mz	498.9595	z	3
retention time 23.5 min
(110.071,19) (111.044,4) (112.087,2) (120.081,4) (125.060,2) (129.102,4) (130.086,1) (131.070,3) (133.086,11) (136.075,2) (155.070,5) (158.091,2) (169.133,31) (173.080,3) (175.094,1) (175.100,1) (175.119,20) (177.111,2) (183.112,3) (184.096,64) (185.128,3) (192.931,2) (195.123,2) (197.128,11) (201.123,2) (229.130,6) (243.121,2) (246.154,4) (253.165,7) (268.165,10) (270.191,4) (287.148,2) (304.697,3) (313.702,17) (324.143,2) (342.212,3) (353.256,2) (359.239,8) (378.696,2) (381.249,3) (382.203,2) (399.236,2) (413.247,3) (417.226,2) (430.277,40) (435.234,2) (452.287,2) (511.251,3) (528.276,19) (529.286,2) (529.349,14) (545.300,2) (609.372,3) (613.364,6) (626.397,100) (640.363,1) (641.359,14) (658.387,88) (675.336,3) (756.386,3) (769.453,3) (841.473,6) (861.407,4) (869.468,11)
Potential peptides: {"LREELK(succ)PVALAR": "99%"}
Molecular formula: C66H115N19O20
Calculated monoisotopic mass: 1493.8566 Da
Mass error: +0.1 ppm
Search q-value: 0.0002
Protein match: Lipoamide acyltransferase component of branched-chain alpha-keto acid dehydrogenase complex, mitochondrial (Dbt, P53395)
Residues: 290-301
Neutral mass: 1493.857 Da
Annotation:
626.397: y6
430.277: y4
169.133: PV-CO internal
175.119: y1
528.276: b4
313.702: y6++
529.349: y5
641.359: b5
869.468: b6
197.128: PV internal
268.165: PVA internal
359.239: y3
253.165: b2-NH3
229.130: y2-NH3
841.473: a6
613.364: a5
270.191: b2
246.154: y2
342.212: y3-NH3
185.128: AL internal
609.372: y6-NH3
381.249: PVAL internal
413.247: y4-NH3
511.251: b4-NH3
435.234: b6++
158.091: y1-NH3
112.087: imm R-NH3
399.236: b3
452.287: PVALA internal
382.203: b3-NH3

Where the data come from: Biological source: Mus musculus. The sample: strain: C57BL/6; material: brain tissue; treatment: sham (saline injection); time: 3 days after surgery; extract: succinyllysine-enriched peptides. Digestion: trypsin. For these measurements the instrument was Q Exactive HF and fragmentation was done by HCD.